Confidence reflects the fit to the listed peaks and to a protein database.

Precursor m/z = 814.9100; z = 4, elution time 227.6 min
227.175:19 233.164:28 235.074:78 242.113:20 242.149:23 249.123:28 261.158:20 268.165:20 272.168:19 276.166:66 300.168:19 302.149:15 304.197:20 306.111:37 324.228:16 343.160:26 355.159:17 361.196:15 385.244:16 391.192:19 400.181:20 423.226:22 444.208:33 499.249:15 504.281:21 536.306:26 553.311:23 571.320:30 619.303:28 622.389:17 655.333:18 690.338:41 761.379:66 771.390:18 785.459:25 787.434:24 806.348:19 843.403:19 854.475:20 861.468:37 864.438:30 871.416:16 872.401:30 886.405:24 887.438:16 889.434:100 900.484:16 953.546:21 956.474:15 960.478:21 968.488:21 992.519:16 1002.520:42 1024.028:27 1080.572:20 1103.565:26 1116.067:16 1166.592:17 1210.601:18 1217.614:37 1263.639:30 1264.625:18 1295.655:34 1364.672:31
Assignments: {"y16++": 1024.028, "y17++ +I": 1080.572, "y18++ +A": 1116.067, "y19++ +T": 1166.592, "y22++ +GNS": 1295.655, "b2 +M(+15.99)S": 235.074, "b3 +A": 306.111, "b12": 1210.601, "b3-CH4SO": 242.113, "b4-CH4SO": 343.160}
Rank 1: M(+15.99)SATFIGNSTAIQELFKRISEQFTAM(+15.99)FR
Estimated confidence: 55%
Close rivals: MSSTFIGNSTAIQELFKRISEQFTAM(+15.99)FR - 35%
Observed mass: 3255.611 Da

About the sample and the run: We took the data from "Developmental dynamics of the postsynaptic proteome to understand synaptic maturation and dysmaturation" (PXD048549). Species listed for the study: Callithrix jacchus and Mus musculus. Sample conditions: health: normal; time: adult; extract: postsynaptic density fraction. The sample was digested using trypsin. Peptides were fragmented with HCD and the spectra were recorded on Q Exactive HF-X.